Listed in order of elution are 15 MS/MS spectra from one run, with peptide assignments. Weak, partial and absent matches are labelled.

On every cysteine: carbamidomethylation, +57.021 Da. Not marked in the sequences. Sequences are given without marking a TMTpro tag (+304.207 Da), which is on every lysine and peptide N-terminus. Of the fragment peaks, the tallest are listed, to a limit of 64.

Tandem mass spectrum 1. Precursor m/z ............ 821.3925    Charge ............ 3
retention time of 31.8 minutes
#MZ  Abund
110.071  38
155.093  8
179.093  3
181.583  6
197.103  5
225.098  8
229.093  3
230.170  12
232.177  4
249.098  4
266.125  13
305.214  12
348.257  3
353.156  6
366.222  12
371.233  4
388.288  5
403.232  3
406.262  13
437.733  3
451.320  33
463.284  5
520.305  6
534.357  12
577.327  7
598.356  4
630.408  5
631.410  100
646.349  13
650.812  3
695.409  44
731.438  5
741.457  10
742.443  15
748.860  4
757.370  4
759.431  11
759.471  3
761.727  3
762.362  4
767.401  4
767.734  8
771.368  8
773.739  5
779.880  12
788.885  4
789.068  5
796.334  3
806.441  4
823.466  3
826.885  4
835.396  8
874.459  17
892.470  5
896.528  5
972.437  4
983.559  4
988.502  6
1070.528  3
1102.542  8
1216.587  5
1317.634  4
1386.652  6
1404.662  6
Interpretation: TGGGS[Phospho]LDNNNTSHQPM[Oxidation]K
Reliability: high
Alternatives: none in contention
Annotation: {"imm H": 110.071, "internal SH-CO": 197.103, "internal SH": 225.098, "internal NN": 229.093, "internal HQ": 266.125, "intact tag": 305.214, "internal SHQ": 353.156, "b1": 406.262, "y1": 451.320, "b2": 463.284, "b3": 520.305, "y2-CH4SO": 534.357, "b4": 577.327, "y2": 598.356, "y3-CH4SO": 631.410, "b5-H3PO4": 646.349, "y3": 695.409, "b6-H3PO4": 759.431, "y4-CH4SO": 759.471, "b13-H3PO4++": 771.368, "y4-NH3": 806.441, "y4": 823.466, "b14-H3PO4++": 835.396, "b7-H3PO4": 874.459, "y5-CH4SO": 896.528, "b7": 972.437, "y6-CH4SO": 983.559, "b8-H3PO4": 988.502, "b9-H3PO4": 1102.542, "b10-H3PO4": 1216.587, "b11-H3PO4": 1317.634, "b12-H3PO4": 1404.662}

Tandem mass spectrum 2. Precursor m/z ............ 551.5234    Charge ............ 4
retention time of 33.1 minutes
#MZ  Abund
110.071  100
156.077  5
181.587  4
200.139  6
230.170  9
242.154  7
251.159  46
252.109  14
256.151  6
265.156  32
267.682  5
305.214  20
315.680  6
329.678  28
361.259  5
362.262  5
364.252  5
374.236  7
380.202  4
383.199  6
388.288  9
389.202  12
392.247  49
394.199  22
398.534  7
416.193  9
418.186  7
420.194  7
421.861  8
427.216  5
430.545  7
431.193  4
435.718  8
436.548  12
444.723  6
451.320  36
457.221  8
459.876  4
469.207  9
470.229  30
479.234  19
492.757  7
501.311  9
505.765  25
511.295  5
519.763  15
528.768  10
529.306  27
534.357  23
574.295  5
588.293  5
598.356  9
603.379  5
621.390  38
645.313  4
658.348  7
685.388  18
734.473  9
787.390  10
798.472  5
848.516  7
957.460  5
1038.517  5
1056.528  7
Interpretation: SHEET[Phospho]SVHNLSM[Oxidation]K
Reliability: low
Alternatives: SHEETS[Phospho]VHNLSM[Oxidation]K - low
Positional isomers that this scan does not fully resolve.
Annotation (first sequence): {"imm H": 110.071, "internal HN": 252.109, "b2-H2O++": 256.151, "b2++": 265.156, "intact tag": 305.214, "b3++": 329.678, "a1": 364.252, "b1": 392.247, "b4++": 394.199, "b8+++": 431.193, "b5-H3PO4++": 435.718, "y1": 451.320, "b9+++": 469.207, "b6-H3PO4++": 479.234, "a2": 501.311, "b2-H2O": 511.295, "b7-H3PO4++": 528.768, "b2": 529.306, "y2-CH4SO": 534.357, "y2": 598.356, "y3-CH4SO": 621.390, "b3": 658.348, "y3": 685.388, "y4-CH4SO": 734.473, "b4": 787.390, "y4": 798.472, "y5-CH4SO": 848.516, "b6-H3PO4": 957.460, "b7-H3PO4": 1056.528}

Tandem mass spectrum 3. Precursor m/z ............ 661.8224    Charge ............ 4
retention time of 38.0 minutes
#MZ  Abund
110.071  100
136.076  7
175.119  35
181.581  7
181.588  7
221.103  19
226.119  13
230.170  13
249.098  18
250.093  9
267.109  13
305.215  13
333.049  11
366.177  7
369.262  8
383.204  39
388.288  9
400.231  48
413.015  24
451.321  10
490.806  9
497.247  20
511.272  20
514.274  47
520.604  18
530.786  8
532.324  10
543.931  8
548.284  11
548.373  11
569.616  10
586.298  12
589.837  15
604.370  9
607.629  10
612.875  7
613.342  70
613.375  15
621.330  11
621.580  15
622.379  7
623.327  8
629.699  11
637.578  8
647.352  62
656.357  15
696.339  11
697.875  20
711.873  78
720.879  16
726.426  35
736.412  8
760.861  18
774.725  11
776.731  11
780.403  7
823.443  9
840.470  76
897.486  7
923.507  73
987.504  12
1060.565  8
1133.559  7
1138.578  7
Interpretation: KNET[Phospho]DDEHM[Oxidation]NIVNPQR
Reliability: high
Alternatives: none in contention
Annotation: {"imm H": 110.071, "y1": 175.119, "internal PQ": 226.119, "internal EH-H2O": 249.098, "internal EH": 267.109, "intact tag": 305.215, "b1++": 369.262, "y3-NH3": 383.204, "y3": 400.231, "b3++": 490.806, "y4-NH3": 497.247, "y4": 514.274, "b4-H3PO4++": 532.324, "b5-H3PO4++": 589.837, "y5": 613.342, "b6-H3PO4++": 647.352, "b6++": 696.339, "b7-H3PO4++": 711.873, "y6": 726.426, "b7++": 760.861, "b8-H3PO4++": 780.403, "y7-NH3": 823.443, "y7": 840.470, "y8-CH4SO": 923.507, "y8": 987.504, "y9-CH4SO": 1060.565}

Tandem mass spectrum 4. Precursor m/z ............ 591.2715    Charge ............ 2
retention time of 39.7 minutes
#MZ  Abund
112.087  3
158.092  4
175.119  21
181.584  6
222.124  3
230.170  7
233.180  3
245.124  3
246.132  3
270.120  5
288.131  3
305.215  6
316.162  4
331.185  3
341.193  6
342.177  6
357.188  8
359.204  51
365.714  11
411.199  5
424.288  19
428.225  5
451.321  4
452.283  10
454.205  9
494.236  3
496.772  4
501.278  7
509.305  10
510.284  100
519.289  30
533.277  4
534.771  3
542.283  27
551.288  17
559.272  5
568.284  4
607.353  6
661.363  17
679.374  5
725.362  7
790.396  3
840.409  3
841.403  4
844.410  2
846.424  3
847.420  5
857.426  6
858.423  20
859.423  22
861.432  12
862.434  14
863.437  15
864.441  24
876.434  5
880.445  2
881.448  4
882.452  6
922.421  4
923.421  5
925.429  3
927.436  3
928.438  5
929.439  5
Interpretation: FGM[Oxidation]S[Phospho]PSR
Reliability: high
Alternatives: none in contention
Annotation: {"imm R-NH3": 112.087, "y1-NH3": 158.092, "y1": 175.119, "y2-NH3": 245.124, "y5-H3PO4++": 288.131, "intact tag": 305.215, "y3-H2O": 341.193, "y3-NH3": 342.177, "y3": 359.204, "a1": 424.288, "y4-H3PO4": 428.225, "b1": 452.283, "b2": 509.305, "precursor-H3PO4++": 542.283, "precursor-CH4SO++": 559.272, "b4-H3PO4": 725.362}

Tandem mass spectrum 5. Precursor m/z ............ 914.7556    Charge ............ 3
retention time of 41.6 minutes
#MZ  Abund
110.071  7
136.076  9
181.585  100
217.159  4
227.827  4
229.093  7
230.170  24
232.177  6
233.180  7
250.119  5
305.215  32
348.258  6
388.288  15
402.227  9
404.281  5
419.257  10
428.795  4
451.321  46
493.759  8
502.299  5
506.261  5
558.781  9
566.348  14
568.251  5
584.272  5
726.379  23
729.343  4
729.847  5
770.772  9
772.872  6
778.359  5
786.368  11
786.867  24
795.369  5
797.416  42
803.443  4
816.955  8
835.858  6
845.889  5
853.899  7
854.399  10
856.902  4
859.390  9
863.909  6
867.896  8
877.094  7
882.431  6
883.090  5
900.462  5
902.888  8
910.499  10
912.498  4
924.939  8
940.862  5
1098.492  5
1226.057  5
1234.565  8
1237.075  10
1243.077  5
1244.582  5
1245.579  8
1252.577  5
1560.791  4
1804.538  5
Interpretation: NNNRNS[Phospho]EGGNNNYIACDK
Reliability: high
Alternatives: none in contention
Annotation: {"imm Y": 136.076, "internal GGN": 229.093, "intact tag": 305.215, "b4++": 402.227, "b1": 419.257, "y1": 451.321, "b6-H3PO4++": 493.759, "y2": 566.348, "y3": 726.379, "b11-H3PO4++": 729.343, "b11-H3PO4++ M+1": 729.847, "b12-H3PO4++": 786.368, "y4": 797.416, "b4": 803.443, "b13-H3PO4++": 867.896, "b5-NH3": 900.462, "y5": 910.499}

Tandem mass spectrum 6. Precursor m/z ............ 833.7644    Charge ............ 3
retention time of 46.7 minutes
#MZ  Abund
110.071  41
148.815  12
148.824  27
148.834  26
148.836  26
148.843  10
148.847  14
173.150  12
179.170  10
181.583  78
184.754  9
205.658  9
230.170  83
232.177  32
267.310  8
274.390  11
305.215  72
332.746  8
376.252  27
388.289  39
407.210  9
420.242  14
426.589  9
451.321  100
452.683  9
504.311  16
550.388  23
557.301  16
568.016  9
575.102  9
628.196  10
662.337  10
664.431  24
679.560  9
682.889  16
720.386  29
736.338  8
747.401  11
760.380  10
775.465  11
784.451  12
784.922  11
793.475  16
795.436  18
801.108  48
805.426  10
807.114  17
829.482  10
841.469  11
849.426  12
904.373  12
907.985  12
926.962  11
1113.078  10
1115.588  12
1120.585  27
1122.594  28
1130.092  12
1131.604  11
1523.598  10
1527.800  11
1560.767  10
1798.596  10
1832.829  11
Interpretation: AQTDEKT[Phospho]EDENVK
Reliability: high
Alternatives: none in contention
Annotation: {"intact tag": 305.215, "b1": 376.252, "y1": 451.321, "b2": 504.311, "y2": 550.388, "y3": 664.431, "b7-H3PO4++": 682.889, "b4": 720.386, "y4-H2O": 775.465, "y4": 793.475, "precursor-H3PO4+++": 801.108, "y9-H3PO4++": 841.469, "b5": 849.426, "y7-H3PO4": 1120.585}

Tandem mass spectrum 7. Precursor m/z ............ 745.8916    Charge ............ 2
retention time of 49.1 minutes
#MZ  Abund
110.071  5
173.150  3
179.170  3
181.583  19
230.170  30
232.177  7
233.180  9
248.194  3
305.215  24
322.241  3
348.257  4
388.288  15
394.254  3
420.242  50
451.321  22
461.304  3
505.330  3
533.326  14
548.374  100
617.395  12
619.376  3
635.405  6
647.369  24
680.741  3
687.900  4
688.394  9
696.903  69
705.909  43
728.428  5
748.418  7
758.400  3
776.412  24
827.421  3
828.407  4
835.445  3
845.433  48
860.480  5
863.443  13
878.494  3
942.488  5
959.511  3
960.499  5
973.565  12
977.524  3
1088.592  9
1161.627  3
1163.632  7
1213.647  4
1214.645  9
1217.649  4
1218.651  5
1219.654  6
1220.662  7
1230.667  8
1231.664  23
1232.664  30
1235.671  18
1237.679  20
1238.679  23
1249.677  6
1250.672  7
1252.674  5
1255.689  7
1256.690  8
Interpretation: DLNES[Phospho]PK
Reliability: high
Alternatives: none in contention
Annotation: {"intact tag": 305.215, "b1": 420.242, "y1": 451.321, "a2": 505.330, "b2": 533.326, "y2": 548.374, "y3-H3PO4": 617.395, "a3": 619.376, "b3": 647.369, "precursor-H3PO4++": 696.903, "a4": 748.418, "b4-H2O": 758.400, "b4": 776.412, "b5-H3PO4": 845.433, "y5-H3PO4": 860.480, "b6-H3PO4": 942.488, "y6-H3PO4": 973.565}

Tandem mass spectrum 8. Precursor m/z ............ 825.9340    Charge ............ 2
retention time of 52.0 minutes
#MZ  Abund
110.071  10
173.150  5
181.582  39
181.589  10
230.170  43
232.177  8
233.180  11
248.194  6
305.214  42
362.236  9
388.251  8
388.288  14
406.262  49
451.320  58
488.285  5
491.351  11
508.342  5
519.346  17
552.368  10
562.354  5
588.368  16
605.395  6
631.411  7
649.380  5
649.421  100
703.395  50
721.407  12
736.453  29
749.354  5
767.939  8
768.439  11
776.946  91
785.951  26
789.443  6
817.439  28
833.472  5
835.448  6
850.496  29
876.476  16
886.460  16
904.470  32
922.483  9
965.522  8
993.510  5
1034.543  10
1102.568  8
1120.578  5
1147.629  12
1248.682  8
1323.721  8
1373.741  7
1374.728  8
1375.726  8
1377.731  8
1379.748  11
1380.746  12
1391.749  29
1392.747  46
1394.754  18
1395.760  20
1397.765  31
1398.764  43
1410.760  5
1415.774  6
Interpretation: TLS[Phospho]DNSPTK
Reliability: high
Alternatives: none in contention
Annotation: {"intact tag": 305.214, "b1": 406.262, "y1": 451.320, "a2": 491.351, "b2": 519.346, "y2": 552.368, "b3-H3PO4": 588.368, "y3-H2O": 631.411, "y3": 649.421, "b4-H3PO4": 703.395, "y4": 736.453, "precursor-H3PO4++": 776.946, "b5-H3PO4": 817.439, "y5-NH3": 833.472, "y5": 850.496, "b6-H3PO4": 904.470, "y6": 965.522, "y7-H3PO4": 1034.543, "b8-H3PO4": 1102.568, "y8-H3PO4": 1147.629}

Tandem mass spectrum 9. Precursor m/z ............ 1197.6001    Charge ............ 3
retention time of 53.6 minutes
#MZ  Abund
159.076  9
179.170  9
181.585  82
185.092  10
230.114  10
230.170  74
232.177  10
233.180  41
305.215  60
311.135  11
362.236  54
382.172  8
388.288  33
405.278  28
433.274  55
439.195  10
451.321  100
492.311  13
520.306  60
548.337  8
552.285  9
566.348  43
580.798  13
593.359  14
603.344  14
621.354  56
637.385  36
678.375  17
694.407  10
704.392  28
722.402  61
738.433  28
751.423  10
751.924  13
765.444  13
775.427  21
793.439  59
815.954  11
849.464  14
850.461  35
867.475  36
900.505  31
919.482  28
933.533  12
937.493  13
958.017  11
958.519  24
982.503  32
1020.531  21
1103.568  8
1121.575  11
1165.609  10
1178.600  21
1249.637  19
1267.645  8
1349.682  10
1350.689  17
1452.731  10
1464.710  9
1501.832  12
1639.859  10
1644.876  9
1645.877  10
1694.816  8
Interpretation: GASTTAGSTT[Phospho]GATTGANAVQSKDETADK
Reliability: very low
Alternatives: GASTTAGSTTGAT[Phospho]TGANAVQSKDETADK - very low; GASTTAGST[Phospho]TGATTGANAVQSKDETADK - very low; GASTTAGSTTGATT[Phospho]GANAVQSKDETADK - very low
Positional isomers that this scan does not fully resolve.
Annotation (first sequence): {"internal AS": 159.076, "internal TAG": 230.114, "intact tag": 305.215, "b1": 362.236, "a2": 405.278, "b2": 433.274, "y1": 451.321, "a3": 492.311, "b3": 520.306, "y2-H2O": 548.337, "y2": 566.348, "a4": 593.359, "b4-H2O": 603.344, "b4": 621.354, "y3": 637.385, "a5": 694.407, "b5-H2O": 704.392, "b5": 722.402, "y4": 738.433, "y8++": 751.423, "y8++ M+1": 751.924, "a6": 765.444, "b6-H2O": 775.427, "b6": 793.439, "y5-H2O": 849.464, "b7": 850.461, "y5": 867.475, "y11++": 900.505, "b8-H2O": 919.482, "b8": 937.493, "y6": 982.503, "b9-H2O": 1020.531, "b10-H3PO4": 1121.575, "b11-H3PO4": 1178.600, "b12-H3PO4": 1249.637, "b13-H3PO4": 1350.689, "y8": 1501.832}

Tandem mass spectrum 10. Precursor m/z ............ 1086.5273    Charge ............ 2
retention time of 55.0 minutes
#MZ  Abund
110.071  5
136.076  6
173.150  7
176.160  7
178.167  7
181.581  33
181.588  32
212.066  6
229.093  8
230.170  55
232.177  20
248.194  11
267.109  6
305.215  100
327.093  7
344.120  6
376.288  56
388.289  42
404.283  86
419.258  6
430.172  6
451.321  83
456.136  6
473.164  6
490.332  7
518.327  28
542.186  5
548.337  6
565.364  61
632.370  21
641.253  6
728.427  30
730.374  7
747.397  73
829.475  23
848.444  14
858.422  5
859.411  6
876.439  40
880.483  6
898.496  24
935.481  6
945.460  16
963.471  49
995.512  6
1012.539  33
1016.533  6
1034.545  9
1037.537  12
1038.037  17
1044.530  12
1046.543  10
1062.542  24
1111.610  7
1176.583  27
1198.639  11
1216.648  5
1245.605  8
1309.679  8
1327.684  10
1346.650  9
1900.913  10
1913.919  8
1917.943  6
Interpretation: VNNDESVNS[Phospho]TYNK
Reliability: high
Alternatives: none in contention
Annotation: {"imm Y": 136.076, "internal NN": 229.093, "intact tag": 305.215, "internal NND": 344.120, "a1": 376.288, "b1": 404.283, "y1": 451.321, "internal NNDE": 473.164, "a2": 490.332, "b2": 518.327, "y2-NH3": 548.337, "y2": 565.364, "b3": 632.370, "y3": 728.427, "b4-NH3": 730.374, "b4": 747.397, "y4": 829.475, "a5": 848.444, "b5-H2O": 858.422, "b5-NH3": 859.411, "b5": 876.439, "y5-H3PO4": 898.496, "a6": 935.481, "b6-H2O": 945.460, "b6": 963.471, "y6-H3PO4": 1012.539, "a7": 1034.545, "precursor-H3PO4++": 1037.537, "precursor-H3PO4++ M+1": 1038.037, "b7-H2O": 1044.530, "b7": 1062.542, "y7-H3PO4": 1111.610, "b8": 1176.583, "y8-H3PO4": 1198.639, "b9-H3PO4": 1245.605, "y9-H3PO4": 1327.684, "b10-H3PO4": 1346.650}

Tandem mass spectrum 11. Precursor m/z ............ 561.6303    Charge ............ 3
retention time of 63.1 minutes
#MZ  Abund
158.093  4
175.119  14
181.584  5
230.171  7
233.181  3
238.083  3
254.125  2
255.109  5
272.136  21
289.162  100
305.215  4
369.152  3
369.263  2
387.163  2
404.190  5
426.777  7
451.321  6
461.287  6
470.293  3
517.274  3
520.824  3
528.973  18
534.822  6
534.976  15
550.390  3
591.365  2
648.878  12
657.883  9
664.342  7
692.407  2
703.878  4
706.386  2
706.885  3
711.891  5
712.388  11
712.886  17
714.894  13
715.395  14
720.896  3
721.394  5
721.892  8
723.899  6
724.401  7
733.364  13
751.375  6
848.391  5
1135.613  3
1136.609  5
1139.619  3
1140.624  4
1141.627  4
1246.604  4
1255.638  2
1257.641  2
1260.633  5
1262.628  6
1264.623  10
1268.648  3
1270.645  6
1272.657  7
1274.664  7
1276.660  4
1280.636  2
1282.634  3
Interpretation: KDS[Phospho]FLDNR
Reliability: high
Alternatives: none in contention
Annotation: {"y1-NH3": 158.093, "y1": 175.119, "y2-NH3": 272.136, "y2": 289.162, "intact tag": 305.215, "b1++": 369.263, "y3-NH3": 387.163, "y3": 404.190, "b2++": 426.777, "b3-H3PO4++": 461.287, "y4": 517.274, "precursor-H3PO4+++": 528.973, "b4-H3PO4++": 534.822, "b5-H3PO4++": 591.365, "b6-H3PO4++": 648.878, "y5": 664.342, "y6-H3PO4": 733.364, "y7-H3PO4": 848.391}

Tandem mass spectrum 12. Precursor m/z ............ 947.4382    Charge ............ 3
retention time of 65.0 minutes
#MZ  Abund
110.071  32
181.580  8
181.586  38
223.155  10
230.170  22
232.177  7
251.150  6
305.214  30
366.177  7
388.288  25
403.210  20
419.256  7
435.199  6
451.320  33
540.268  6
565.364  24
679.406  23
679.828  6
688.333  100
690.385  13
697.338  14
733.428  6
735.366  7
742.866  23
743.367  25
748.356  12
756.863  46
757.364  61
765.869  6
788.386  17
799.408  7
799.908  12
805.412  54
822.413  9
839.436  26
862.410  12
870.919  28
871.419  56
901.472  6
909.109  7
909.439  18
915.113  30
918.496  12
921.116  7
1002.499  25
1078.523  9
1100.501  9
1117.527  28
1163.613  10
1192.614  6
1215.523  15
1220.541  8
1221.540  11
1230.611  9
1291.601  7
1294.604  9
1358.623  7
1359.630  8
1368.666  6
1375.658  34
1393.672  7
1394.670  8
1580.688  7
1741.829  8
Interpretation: NRDDICLS[Phospho]DHIDYCNNK
Reliability: high
Alternatives: none in contention
Annotation: {"imm H": 110.071, "internal HI-CO": 223.155, "internal HI": 251.150, "intact tag": 305.214, "internal DHI": 366.177, "b4++": 403.210, "b1": 419.256, "y1": 451.320, "y2": 565.364, "y3": 679.406, "b9-H3PO4++": 688.333, "b3": 690.385, "b10-H3PO4++": 756.863, "b10-H3PO4++ M+1": 757.364, "b4-NH3": 788.386, "b4": 805.412, "y4-NH3": 822.413, "y4": 839.436, "b12-H3PO4++": 870.919, "b12-H3PO4++ M+1": 871.419, "b5-NH3": 901.472, "b5": 918.496, "y5": 1002.499, "b6": 1078.523, "y6-NH3": 1100.501, "y6": 1117.527, "y7": 1230.611, "b9-H3PO4": 1375.658}

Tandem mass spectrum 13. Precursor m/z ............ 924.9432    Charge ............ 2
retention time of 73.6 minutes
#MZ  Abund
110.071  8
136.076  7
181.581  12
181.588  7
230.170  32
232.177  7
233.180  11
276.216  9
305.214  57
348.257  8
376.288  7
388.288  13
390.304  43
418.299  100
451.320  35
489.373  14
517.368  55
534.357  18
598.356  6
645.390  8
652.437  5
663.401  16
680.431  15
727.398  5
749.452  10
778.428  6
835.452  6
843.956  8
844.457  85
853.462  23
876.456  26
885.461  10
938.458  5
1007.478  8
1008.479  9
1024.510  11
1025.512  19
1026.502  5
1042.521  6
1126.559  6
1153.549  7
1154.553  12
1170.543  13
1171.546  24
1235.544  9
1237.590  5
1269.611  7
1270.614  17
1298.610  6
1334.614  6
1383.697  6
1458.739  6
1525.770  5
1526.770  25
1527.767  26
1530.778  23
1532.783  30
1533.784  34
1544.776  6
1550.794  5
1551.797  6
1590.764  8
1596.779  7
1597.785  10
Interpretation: LVYS[Phospho]CDEM[Oxidation]K
Reliability: high
Alternatives: none in contention
Annotation: {"imm Y": 136.076, "intact tag": 305.214, "a1": 390.304, "b1": 418.299, "y1": 451.320, "a2": 489.373, "b2": 517.368, "y2-CH4SO": 534.357, "y2": 598.356, "a3": 652.437, "y3-CH4SO": 663.401, "b3": 680.431, "y3": 727.398, "b4-H3PO4": 749.452, "y4-CH4SO": 778.428, "y5-CH4SO": 938.458, "b6-H3PO4": 1024.510, "b7-H3PO4": 1153.549}

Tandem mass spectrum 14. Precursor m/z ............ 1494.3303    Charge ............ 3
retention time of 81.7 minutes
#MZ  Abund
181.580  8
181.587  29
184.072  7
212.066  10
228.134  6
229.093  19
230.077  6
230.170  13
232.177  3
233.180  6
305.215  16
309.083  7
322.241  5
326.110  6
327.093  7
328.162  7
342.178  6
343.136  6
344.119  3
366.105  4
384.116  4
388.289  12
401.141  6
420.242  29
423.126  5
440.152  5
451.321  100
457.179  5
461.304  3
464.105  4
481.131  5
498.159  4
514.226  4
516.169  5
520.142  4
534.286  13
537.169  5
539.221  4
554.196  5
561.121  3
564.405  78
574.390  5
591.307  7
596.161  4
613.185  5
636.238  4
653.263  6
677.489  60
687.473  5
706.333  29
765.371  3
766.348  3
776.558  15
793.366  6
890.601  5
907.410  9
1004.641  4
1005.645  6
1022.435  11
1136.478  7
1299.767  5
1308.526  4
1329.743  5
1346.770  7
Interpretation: DNGDSNDNGDNNNDNGDNNDNGDNNIINNNNNVIIK
Reliability: fairly high
Alternatives: none in contention
Annotation: {"internal NI": 228.134, "internal NN": 229.093, "internal ND": 230.077, "intact tag": 305.215, "internal NNV": 328.162, "internal NNI": 342.178, "internal NNN": 343.136, "internal NDN": 344.119, "internal NDNG": 401.141, "b1": 420.242, "y1": 451.321, "internal NNNN": 457.179, "b2": 534.286, "y2": 564.405, "b3": 591.307, "y3": 677.489, "b4": 706.333, "a5": 765.371, "y4": 776.558, "b5": 793.366, "y5": 890.601, "b6": 907.410, "y6": 1004.641, "b7": 1022.435, "b8": 1136.478, "b10": 1308.526, "y9-NH3": 1329.743, "y9": 1346.770}

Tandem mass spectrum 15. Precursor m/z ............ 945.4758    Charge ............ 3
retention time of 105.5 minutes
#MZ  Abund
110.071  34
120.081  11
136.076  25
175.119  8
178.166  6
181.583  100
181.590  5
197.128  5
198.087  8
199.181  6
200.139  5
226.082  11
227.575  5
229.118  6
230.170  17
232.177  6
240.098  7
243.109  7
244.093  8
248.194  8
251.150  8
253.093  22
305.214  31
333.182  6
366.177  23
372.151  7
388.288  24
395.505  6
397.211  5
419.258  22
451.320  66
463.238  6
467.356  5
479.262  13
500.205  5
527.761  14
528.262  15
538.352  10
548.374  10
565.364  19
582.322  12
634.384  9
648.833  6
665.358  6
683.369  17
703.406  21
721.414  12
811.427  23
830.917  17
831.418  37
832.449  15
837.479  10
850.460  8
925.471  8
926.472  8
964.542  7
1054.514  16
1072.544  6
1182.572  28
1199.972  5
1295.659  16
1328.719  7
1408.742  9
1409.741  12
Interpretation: NYTQNEQIIHDIIESS[Phospho]NK
Reliability: medium
Alternatives: NYTQNEQIIHDIIES[Phospho]SNK - very low
Positional isomers that this scan does not fully resolve.
Annotation (first sequence): {"imm H": 110.071, "imm Y": 136.076, "intact tag": 305.214, "internal IHD": 366.177, "internal QNE": 372.151, "b1": 419.258, "y1": 451.320, "internal IIHD": 479.262, "y2": 565.364, "b2": 582.322, "y3-H3PO4": 634.384, "b3-H2O": 665.358, "b3": 683.369, "y4-H3PO4": 721.414, "b4": 811.427, "b11++": 830.917, "y5-H3PO4": 850.460, "b5": 925.471, "b5 M+1": 926.472, "b6": 1054.514, "b7": 1182.572, "b8": 1295.659, "y9-H3PO4": 1328.719, "b9": 1408.742, "b9 M+1": 1409.741}

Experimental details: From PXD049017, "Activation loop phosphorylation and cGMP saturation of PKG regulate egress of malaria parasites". Species sampled: Plasmodium falciparum 3D7. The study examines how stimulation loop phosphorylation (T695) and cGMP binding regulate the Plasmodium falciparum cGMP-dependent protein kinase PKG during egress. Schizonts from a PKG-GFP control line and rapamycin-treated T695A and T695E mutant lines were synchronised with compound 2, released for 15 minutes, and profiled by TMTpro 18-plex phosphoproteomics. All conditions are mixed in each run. Peptides were produced with trypsin as the protease. MS/MS on Orbitrap Eclipse, fragmentation by HCD.